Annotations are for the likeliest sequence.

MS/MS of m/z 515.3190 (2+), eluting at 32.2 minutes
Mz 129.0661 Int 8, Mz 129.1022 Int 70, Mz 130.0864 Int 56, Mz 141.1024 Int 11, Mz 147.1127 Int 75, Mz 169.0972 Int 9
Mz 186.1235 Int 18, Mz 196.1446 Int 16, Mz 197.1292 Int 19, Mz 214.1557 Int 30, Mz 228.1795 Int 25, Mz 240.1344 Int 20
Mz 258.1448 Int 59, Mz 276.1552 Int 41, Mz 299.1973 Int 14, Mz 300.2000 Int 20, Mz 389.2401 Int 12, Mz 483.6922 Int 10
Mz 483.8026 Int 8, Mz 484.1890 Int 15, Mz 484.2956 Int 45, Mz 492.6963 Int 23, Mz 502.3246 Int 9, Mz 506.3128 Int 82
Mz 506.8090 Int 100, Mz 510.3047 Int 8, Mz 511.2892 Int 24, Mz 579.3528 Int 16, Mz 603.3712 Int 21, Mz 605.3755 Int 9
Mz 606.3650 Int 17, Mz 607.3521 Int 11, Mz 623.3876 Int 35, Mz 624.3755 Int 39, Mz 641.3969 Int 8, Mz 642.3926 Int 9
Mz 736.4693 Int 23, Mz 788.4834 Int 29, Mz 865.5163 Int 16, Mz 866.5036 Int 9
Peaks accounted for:
129.1022	y1-H2O
130.0864	y1-NH3
147.1127	y1
214.1557	a2
258.1448	y2-H2O
276.1552	y2
389.2401	y3
502.3246	y4
506.3128	p-H2O(2+)
506.8090	p-NH3(2+)
510.3047	b4-H2O
511.2892	b4-NH3
603.3712	y5
623.3876	b5-H2O
624.3755	b5-NH3
641.3969	b5
736.4693	b6-H2O
788.4834	y6
865.5163	b7-H2O
866.5036	b7-NH3
Best hit: QIK[+57.0215]TLIEK (probable)
Modified residues: carbamidomethylation on K3
Calculated monoisotopic mass: 1028.6230 Da
Cleavages seen: 6 of 7
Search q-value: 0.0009
From protein: Clusterin (CLU, P10909)
Residues: 55-62

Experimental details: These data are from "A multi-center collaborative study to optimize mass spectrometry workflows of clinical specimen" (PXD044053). The sample material stems from Homo sapiens. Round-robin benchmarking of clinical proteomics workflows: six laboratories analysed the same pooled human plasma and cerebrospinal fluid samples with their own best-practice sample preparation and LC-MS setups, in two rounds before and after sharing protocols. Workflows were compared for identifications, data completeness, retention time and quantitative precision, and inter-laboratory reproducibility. enzyme=trypsin. Fragmentation | HCD.